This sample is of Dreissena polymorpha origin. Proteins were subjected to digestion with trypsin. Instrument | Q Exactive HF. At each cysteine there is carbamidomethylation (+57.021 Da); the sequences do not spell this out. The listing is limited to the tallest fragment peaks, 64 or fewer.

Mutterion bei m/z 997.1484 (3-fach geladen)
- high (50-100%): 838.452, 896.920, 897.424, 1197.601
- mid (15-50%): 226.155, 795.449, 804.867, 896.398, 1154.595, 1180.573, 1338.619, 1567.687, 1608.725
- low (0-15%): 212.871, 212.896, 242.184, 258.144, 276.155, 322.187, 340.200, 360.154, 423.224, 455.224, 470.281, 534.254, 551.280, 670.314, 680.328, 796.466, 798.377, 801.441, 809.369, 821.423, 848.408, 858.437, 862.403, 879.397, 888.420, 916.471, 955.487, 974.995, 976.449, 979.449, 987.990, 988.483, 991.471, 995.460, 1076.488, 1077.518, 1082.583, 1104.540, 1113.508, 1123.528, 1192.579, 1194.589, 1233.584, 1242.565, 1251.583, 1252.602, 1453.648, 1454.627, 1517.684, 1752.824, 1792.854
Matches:
  AK(+43.01)ARPVGDPFDPKNDSGAQVSEEQFEK [80%]
  (+43.01)-AKARPVGDPFDPKNDSGAQVSEEQFEK [10%]
The peaks do not settle the modification site.
Protein's organism: Dreissena polymorpha
Observed mass: 2988.423 Da
What each peak is, taking the likeliest candidate: internal-PK at 226.155, y2-H2O+ at 258.144, y2+ at 276.155, internal-PKN at 340.200, internal-DPF at 360.154, y3+ at 423.224, internal-DPKN at 455.224, b4+ at 470.281, y4-NH3+ at 534.254, y4+ at 551.280, y5+ at 680.328, y6+ at 809.369, b8-NH3+ at 821.423, b8+ at 838.452, y16-NH3++ at 888.420, y7+ at 896.398, y16++ at 896.920, y16++ 13C at 897.424, prec-NH3+++ at 991.471, y8+ at 995.460, y19++ at 1076.488, b10+ at 1082.583, y9+ at 1123.528, b11-NH3+ at 1180.573, b11+ at 1197.601, y11-H2O+ at 1233.584, y11+ at 1251.583, y12+ at 1338.619, y13+ at 1453.648, y14+ at 1567.687, y16+ at 1792.854